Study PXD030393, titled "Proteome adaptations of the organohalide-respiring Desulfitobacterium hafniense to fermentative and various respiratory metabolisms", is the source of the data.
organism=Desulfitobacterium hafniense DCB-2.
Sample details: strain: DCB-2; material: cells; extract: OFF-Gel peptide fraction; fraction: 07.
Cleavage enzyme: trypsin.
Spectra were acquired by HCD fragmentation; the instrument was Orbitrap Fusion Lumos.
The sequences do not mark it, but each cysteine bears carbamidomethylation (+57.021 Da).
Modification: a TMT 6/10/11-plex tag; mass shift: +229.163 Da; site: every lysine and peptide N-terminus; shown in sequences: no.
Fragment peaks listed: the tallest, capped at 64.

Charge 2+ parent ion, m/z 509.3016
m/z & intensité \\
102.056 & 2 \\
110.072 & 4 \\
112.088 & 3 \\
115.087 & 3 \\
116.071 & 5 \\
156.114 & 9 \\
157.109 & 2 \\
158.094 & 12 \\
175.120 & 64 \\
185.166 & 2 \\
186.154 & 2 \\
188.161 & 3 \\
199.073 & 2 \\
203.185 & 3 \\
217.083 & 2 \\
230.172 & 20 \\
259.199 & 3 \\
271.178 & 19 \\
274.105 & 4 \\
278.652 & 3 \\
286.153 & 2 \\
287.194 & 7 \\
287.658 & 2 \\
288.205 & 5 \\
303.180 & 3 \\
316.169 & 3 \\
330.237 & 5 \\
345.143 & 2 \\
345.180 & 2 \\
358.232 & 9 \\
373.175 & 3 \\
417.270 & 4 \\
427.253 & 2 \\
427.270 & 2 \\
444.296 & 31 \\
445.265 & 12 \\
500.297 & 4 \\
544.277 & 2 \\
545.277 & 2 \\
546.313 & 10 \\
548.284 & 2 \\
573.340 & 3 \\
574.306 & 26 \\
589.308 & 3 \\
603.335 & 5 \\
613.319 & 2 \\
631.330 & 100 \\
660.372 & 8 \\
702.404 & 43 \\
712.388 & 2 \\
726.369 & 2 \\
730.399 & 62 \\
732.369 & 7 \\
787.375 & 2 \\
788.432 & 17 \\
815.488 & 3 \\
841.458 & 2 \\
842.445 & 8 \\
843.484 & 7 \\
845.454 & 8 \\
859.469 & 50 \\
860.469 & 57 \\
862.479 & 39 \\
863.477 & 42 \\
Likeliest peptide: GASEGVIR (confident, 99%)
Modified residues: only the fixed ones
Monoisotopic mass: 1016.5817 Da
Share of listed intensity explained: 63%
Backbone bonds with an ion: 7 of 7
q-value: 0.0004
Residues whose order the peaks leave open: none
Ion assignments:
b5	631.33
y1	175.12
b6	730.40
a6	702.40
y4	444.30
b4	574.31
tag ion	230.17
y2-NH3	271.18
y1-NH3	158.09
b3	445.27
a4	546.31
b2	358.23
y6	660.37
b1	287.19
b7	843.48
a2	330.24
a5	603.34
y2	288.21
prec-H2O^2	500.30
internal SEG	274.11
a3	417.27
y5	573.34
imm(R-NH3)	112.09
a7	815.49
a1	259.20
internal SEGV	373.18
b5-H2O	613.32
b3-H2O	427.25
internal ASEG	345.14
b6-H2O	712.39
y4-NH3	427.27
internal SE	217.08
internal SE-H2O	199.07
y1-H2O	157.11
imm(E)	102.06